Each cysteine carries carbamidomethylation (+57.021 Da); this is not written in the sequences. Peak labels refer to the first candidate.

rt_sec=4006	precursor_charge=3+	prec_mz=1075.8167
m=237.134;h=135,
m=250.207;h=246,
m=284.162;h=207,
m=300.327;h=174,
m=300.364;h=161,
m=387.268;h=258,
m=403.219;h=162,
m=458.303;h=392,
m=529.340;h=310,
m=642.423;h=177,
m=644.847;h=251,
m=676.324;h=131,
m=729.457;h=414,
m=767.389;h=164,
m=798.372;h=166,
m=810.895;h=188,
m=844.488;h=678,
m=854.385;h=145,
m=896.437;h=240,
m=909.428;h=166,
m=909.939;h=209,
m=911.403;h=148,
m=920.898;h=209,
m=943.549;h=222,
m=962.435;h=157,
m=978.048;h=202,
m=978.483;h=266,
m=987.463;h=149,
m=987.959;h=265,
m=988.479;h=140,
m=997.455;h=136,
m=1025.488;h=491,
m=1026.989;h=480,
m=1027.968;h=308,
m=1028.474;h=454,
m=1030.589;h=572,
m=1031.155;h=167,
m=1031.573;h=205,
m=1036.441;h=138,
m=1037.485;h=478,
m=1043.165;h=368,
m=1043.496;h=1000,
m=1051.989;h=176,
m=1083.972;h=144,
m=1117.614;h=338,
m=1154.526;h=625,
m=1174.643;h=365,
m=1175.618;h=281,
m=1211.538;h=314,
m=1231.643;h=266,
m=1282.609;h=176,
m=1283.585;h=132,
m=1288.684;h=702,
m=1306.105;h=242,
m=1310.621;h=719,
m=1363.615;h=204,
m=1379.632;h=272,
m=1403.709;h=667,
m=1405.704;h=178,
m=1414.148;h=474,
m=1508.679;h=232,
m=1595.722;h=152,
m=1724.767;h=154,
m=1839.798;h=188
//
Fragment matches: 250.207 = y2 +VK[Label:2H(4)] | 387.268 = y3 +H | 458.303 = y4 +A | 529.340 = y5 +A | 642.423 = y6 +L | 729.457 = y7 +S | 844.488 = y8 +D | 943.549 = y9 +V | 1030.589 = y10 +S | 1117.614 = y11 +S | 1174.643 = y12 +G | 1231.643 = y13 +G | 1288.684 = y14 +G | 644.847 = y14^2+ | 1403.709 = y15 +D | 1036.441 = y21^2+ | 403.219 = b4 | 767.389 = b7 +DSR[Label:13C(6)] | 896.437 = b8 +E | 1025.488 = b9 +E | 1154.526 = b10 +E | 1211.538 = b11 +G | 1310.621 = b12 +V | 909.428 = y19-98^2+ | 987.463 = y21-98^2+ | 1051.989 = y22-98^2+ | 284.162 = b3-18 | 1379.632 = b13-18 | 1508.679 = b14-18 | 1595.722 = b15-98 | 798.372 = b15-98^2+ | 1724.767 = b16-98 | 1839.798 = b17-98 | 1043.165 = prec-98^3+ | 237.134 = int(HV) | 987.959 = y21-98^2+ M+1 | 1043.496 = prec-98^3+ M+1
Call: TSITDSR[Label:13C(6)]EEEGVSES[Phospho]EDGGGSSVDSLAAHVK[Label:2H(4)] 50%; or TSITDSR[Label:13C(6)]EEEGVS[Phospho]ESEDGGGSSVDSLAAHVK[Label:2H(4)] 50%
Localization is not certain.
Observed mass: 3224.428 Da

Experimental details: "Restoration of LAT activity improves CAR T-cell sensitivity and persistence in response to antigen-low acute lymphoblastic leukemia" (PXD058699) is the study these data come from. The sample analysed here came from Homo sapiens. The enzyme used for digestion was trypsin. Instrument: Q Exactive HF-X; fragmentation: HCD.